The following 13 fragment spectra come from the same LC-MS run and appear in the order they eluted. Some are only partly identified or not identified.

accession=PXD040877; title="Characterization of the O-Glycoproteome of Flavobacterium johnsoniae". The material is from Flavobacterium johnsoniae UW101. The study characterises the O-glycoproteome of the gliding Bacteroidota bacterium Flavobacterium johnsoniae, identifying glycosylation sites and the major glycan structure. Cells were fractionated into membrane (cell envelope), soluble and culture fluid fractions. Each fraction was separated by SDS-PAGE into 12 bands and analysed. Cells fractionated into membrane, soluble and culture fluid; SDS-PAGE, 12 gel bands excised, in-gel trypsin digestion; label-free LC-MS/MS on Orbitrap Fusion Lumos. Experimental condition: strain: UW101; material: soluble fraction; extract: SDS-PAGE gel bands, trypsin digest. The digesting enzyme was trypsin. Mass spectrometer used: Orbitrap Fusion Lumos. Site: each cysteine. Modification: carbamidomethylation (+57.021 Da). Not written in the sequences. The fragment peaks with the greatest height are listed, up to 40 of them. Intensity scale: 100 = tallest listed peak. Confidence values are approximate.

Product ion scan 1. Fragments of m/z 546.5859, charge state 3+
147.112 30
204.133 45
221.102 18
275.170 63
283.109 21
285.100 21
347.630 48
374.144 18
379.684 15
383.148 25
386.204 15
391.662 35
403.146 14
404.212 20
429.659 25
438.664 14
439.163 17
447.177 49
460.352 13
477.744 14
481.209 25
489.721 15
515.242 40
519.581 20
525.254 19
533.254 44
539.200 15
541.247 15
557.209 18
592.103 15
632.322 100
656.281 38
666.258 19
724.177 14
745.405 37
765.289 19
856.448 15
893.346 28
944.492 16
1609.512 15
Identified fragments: 147.11 y(1) | 204.13 y(2) | 221.10 b(2)-CH4SO | 275.17 y(3) | 285.10 b(2) | 347.63 b(5)²⁺ | 374.14 b(6)-H2O²⁺ | 383.15 b(6)²⁺ | 386.20 y(4)-H2O | 404.21 y(4) | 438.66 b(7)-NH3²⁺ | 447.18 b(7)²⁺ | 515.24 y(5)-H2O | 525.25 precursor-CH4SO³⁺ | 533.25 y(5) | 541.25 b(4) | 632.32 y(6) | 745.41 y(7) | 765.29 b(6) | 893.35 b(7) | 944.49 y(9)
Candidates:
1. M(ox)HKQEAQIVEEAGK and an aluminium ion in place of three protons (+23.958 Da), position not fixed by the fragments, 0.85
Protein match: Protein translocase subunit SecA (secA, A5F9W6)
Measured neutral mass: 1636.736 Da

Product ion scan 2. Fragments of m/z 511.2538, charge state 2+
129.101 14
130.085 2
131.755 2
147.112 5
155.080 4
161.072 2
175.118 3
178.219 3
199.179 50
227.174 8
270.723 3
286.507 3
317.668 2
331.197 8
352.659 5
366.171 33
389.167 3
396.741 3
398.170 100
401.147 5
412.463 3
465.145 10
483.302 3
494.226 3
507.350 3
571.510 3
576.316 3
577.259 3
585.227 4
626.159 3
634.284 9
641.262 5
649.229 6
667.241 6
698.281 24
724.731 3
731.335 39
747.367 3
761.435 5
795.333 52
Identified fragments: 129.10 y(1)-H2O | 130.09 y(1)-NH3 | 147.11 y(1) | 155.08 PG internal | 199.18 a(2) | 227.17 b(2) | 331.20 y(3) | 366.17 y(7)-CH4SO²⁺ | 389.17 y(7)-H2O²⁺ | 398.17 y(7)²⁺ | 465.15 PGM(ox)M(diox) internal | 494.23 y(4) | 577.26 y(5)-CH4SO | 634.28 y(6)-CH4SO | 641.26 y(5) | 649.23 PGM(ox)M(diox)PS internal | 698.28 y(6) | 731.34 y(7)-CH4SO | 795.33 y(7)
Candidates:
1. LIPGM(ox)M(diox)PSK, 0.90
Mods: oxidation on M5 and dioxidation on M6
Formula: C43H76N10O14S2
Error: -5.2 ppm
Backbone bonds with an ion: 6 of 8
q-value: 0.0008
Protein match: DNA polymerase III subunit alpha (Fjoh_1310, A5FKC9)
Measured neutral mass: 1020.493 Da

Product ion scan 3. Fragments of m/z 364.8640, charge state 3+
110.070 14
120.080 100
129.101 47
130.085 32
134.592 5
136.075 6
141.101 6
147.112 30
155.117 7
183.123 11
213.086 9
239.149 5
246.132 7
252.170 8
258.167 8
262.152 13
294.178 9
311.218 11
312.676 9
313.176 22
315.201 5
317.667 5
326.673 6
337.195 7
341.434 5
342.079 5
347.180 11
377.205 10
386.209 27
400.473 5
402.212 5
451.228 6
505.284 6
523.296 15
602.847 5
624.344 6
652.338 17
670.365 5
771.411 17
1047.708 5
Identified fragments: 120.08 imm. F | 129.10 y(1)-H2O | 130.09 y(1)-NH3 | 147.11 y(1) | 183.12 b(1) | 213.09 PD internal | 262.15 b(4)²⁺ | 294.18 y(2) | 311.22 b(2) | 317.67 b(5)-H2O²⁺ | 326.67 b(5)²⁺ | 505.28 b(4)-H2O | 523.30 b(4) | 624.34 a(5) | 652.34 b(5)
Candidates:
1. (+26)-RKPDEFFK, 0.85
Mods: an acetaldehyde adduct on the N-terminus
Error: -5.7 ppm
Backbone bonds with an ion: 6 of 7
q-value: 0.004
Protein match: Beta-lactamase (Fjoh_4807, A5FAG4)
Measured neutral mass: 1091.570 Da

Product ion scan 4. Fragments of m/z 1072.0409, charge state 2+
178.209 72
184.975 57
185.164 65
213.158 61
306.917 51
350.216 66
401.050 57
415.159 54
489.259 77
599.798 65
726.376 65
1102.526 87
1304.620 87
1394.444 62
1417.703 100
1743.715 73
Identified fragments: 185.16 a(2) | 213.16 b(2) | 489.26 y(4) | 726.38 b(7) | 1102.53 y(9) | 1304.62 y(11) | 1417.70 y(12)
Candidates:
1. VIENGNVITTIQE(me)DNNDIK, 0.35
Measured neutral mass: 2142.067 Da

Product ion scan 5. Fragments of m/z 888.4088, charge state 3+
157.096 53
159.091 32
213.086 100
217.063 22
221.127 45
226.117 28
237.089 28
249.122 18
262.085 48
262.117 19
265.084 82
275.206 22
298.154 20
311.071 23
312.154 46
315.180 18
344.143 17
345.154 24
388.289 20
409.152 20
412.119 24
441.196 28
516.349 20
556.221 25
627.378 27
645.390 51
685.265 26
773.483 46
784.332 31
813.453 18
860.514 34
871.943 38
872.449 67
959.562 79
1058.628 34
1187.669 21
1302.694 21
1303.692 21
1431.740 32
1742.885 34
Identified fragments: 159.09 imm. W | 213.09 PD internal | 221.13 FT-CO internal | 237.09 a(2) | 249.12 FT internal | 262.09 M(ox)N internal | 262.12 NF internal | 265.08 b(2) | 275.21 y(2) | 311.07 M(diox)M(ox) internal | 312.15 PDV internal | 315.18 WK internal | 344.14 DVE internal | 388.29 y(3) | 409.15 M(ox)NF internal | 412.12 b(3) | 441.20 PDVE internal | 516.35 y(4) | 556.22 PDVED internal | 627.38 y(5)-H2O | 645.39 y(5) | 685.27 PDVEDE internal | 773.48 y(6) | 871.94 y(14)²⁺ | 872.45 y(14)²⁺ isotope | 959.56 y(7) | 1058.63 y(8) | 1187.67 y(9) | 1302.69 y(10) | 1303.69 y(10) isotope | 1431.74 y(11) | 1742.89 y(14)
Candidates:
1. TM(diox)M(ox)NFTFPDVEDEVWKEQLKK, 0.90
Mods: dioxidation on M2 and oxidation on M3
Formula: C118H179N27O39S2
Error: -9.4 ppm
Backbone bonds with an ion: 13 of 20
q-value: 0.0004
Protein match: Phospholipid/glycerol acyltransferase (Fjoh_1279, A5FKF1)
Measured neutral mass: 2662.205 Da

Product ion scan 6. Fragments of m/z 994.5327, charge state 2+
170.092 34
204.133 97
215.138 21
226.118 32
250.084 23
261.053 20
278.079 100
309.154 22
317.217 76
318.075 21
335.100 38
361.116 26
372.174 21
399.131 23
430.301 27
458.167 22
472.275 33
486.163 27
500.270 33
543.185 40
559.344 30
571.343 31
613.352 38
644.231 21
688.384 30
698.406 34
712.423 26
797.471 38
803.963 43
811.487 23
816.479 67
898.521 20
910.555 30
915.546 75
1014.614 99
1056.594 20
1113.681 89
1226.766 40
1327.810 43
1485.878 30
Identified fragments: 204.13 y(2) | 215.14 TL internal | 226.12 GPA internal | 250.08 a(2) | 261.05 b(2)-NH3 | 278.08 b(2) | 317.22 y(3) | 318.08 b(3)-NH3 | 335.10 b(3) | 372.17 EEI internal | 430.30 y(4) | 486.16 b(5)-NH3 | 500.27 KEEI internal | 543.19 b(6)-NH3 | 559.34 y(5) | 644.23 b(7)-NH3 | 688.38 y(6) | 816.48 y(7) | 898.52 y(8)-NH3 | 915.55 y(8) | 1014.61 y(9) | 1113.68 y(10) | 1226.77 y(11) | 1327.81 y(12) | 1485.88 y(14)
Candidates:
1. NM(diox)GPAGTTLVVVKEEILGK, 0.90
Mods: dioxidation on M2
Formula: C86H150N22O29S
Error: -7.6 ppm
Backbone bonds with an ion: 14 of 18
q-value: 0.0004
Protein match: Phosphoserine aminotransferase (serC, A5FH28)
Measured neutral mass: 1987.051 Da

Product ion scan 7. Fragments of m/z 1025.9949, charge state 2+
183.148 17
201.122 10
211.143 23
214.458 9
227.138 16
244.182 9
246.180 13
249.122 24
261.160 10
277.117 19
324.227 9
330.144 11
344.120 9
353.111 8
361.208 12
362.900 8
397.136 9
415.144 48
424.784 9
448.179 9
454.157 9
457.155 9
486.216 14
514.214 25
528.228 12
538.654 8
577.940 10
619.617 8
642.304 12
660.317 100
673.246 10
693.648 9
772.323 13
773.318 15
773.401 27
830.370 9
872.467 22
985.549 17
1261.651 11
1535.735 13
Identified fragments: 183.15 LP-CO internal | 211.14 LP internal | 246.18 y(2) | 249.12 a(2) | 261.16 FL internal | 277.12 b(2) | 330.14 b(3)-H2O | 344.12 NDN internal | 361.21 y(3) | 415.14 PSDD internal | 448.18 FAND internal | 514.21 PSDDV internal | 642.30 y(6)-H2O | 660.32 y(6) | 673.25 b(6)-H2O | 772.32 b(7)-H2O | 773.40 y(7) | 872.47 y(8) | 985.55 y(9) | 1261.65 y(11)
Candidates:
1. EFANDNVEFLVLPSDDVK, 0.40
Measured neutral mass: 2049.975 Da

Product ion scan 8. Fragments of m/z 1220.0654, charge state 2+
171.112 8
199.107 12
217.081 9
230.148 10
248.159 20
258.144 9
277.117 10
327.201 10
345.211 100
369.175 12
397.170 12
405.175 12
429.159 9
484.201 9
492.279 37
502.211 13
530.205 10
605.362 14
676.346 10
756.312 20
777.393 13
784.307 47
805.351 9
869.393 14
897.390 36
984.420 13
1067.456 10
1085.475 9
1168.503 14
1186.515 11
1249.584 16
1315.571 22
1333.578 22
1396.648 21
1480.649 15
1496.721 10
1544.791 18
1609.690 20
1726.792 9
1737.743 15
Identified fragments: 217.08 a(2) | 502.21 a(5) | 530.21 b(5) | 676.35 y(6) | 777.39 y(7) | 1249.58 y(11) | 1396.65 y(12)
Candidates:
1. DEN(deam)GILATEVFSEQQTSDDVLK, 0.55
Measured neutral mass: 2438.116 Da

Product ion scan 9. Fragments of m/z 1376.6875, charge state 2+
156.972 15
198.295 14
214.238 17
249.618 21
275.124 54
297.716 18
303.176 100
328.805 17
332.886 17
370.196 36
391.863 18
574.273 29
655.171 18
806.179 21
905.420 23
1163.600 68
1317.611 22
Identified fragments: no ion series assigned
Candidates: none found
Measured neutral mass: 2751.360 Da

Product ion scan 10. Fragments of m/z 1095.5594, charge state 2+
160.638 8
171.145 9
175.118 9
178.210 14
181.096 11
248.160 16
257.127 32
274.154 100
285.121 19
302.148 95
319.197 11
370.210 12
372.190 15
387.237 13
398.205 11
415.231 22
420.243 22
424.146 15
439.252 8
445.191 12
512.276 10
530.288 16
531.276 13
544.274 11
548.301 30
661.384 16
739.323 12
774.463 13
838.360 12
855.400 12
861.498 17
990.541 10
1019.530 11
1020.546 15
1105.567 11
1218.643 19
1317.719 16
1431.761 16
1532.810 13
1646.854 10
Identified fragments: 248.16 y(2) | 274.15 a(2) | 285.12 b(2)-NH3 | 302.15 b(2) | 319.20 y(3) | 387.24 a(3) | 398.21 b(3)-NH3 | 415.23 b(3) | 420.24 y(4) | 445.19 LDES internal | 530.29 y(5)-H2O | 531.28 y(5)-NH3 | 544.27 b(4) | 548.30 y(5) | 661.38 y(6) | 774.46 y(7) | 855.40 b(8)-H2O | 861.50 y(8) | 990.54 y(9) | 1105.57 y(10) | 1218.64 y(11) | 1317.72 y(12) | 1532.81 y(15) | 1646.85 y(16)
Candidates:
1. (+26)-QFIENGGTVLDESLIQTATK, 0.90
Mods: an acetaldehyde adduct on the N-terminus
Error: -7.9 ppm
Backbone bonds with an ion: 15 of 19
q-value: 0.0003
Protein match: Nitrogen-fixing NifU domain protein (Fjoh_1676, A5FJB7)
Measured neutral mass: 2189.104 Da

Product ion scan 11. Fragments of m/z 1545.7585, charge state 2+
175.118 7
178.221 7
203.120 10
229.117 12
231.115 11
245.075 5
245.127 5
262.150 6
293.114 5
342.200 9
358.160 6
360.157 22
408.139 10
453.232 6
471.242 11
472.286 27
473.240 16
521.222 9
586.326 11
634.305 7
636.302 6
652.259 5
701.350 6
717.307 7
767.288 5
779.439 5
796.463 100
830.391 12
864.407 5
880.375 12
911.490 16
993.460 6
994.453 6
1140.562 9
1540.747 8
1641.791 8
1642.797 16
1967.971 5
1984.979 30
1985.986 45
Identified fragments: 175.12 y(1) | 203.12 a(2) | 229.12 VE internal | 231.12 b(2) | 245.08 DE internal | 245.13 PF internal | 262.15 y(2) | 293.11 EY internal | 342.20 VEL internal | 358.16 LDE internal | 360.16 b(3) | 408.14 DEY internal | 471.24 ELLD internal | 472.29 y(4) | 473.24 b(4) | 521.22 LDEY internal | 586.33 b(5) | 701.35 b(6) | 779.44 y(7)-NH3 | 796.46 y(7) | 830.39 b(7) | 911.49 y(8) | 993.46 b(8) | 1140.56 y(10) | 1540.75 y(14) | 1641.79 y(15) | 1642.80 y(15) isotope | 1967.97 y(18)-NH3 | 1984.98 y(18) | 1985.99 y(18) isotope
Candidates:
1. MVELLDEYIPFVTGSE(me)INDDPLNPISR, 0.85
Mods: methylation on E16
Formula: C138H216N32O46S
Error: -7.9 ppm
Backbone bonds with an ion: 16 of 26
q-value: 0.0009
Protein match: Mg-chelatase subunit ChlI-like protein (Fjoh_4336, A5FBS5)
Measured neutral mass: 3089.502 Da

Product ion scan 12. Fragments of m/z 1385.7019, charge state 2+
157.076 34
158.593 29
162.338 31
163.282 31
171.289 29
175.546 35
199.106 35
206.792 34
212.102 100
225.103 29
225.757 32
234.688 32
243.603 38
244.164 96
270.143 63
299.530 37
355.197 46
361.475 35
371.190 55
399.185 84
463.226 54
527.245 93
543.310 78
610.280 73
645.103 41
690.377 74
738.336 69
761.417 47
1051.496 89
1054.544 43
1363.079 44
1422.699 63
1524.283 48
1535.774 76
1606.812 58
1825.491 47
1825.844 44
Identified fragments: 199.11 PT internal | 212.10 b(2) | 244.16 y(2) | 270.14 PTA internal | 355.20 y(3)-H2O | 371.19 EQL internal | 399.19 PTAE internal | 463.23 b(5)-H2O | 527.25 PTAEQ internal | 543.31 y(5) | 610.28 b(6) | 690.38 y(6) | 738.34 b(7) | 761.42 y(7) | 1051.50 b(10) | 1422.70 y(14) | 1535.77 y(15) | 1606.81 y(16)
Candidates:
1. PNPTAEQLAEIAISSAESSLAFGIEPK, 0.90
Mods: none
Formula: C122H196N30O43
Error: -6.5 ppm
Backbone bonds with an ion: 11 of 26
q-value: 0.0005
Protein match: Phosphate acetyltransferase (Fjoh_3529, A5FE25)
Measured neutral mass: 2769.389 Da
Cleavage: one end was not made by the enzyme

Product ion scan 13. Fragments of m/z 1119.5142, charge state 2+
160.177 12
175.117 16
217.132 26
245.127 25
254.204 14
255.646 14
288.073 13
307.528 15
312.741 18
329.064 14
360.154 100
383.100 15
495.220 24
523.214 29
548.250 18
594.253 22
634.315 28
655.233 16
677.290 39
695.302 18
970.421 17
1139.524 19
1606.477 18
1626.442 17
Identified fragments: 217.13 a(2) | 245.13 b(2) | 360.15 b(3) | 495.22 a(4) | 523.21 b(4) | 594.25 b(5) | 634.32 y(6)-CH4SO | 677.29 b(6)-H2O | 695.30 b(6)
Candidates:
1. (+26)-AFDYATLIDDEFLGAFM(ox)EK, 0.40
Measured neutral mass: 2237.014 Da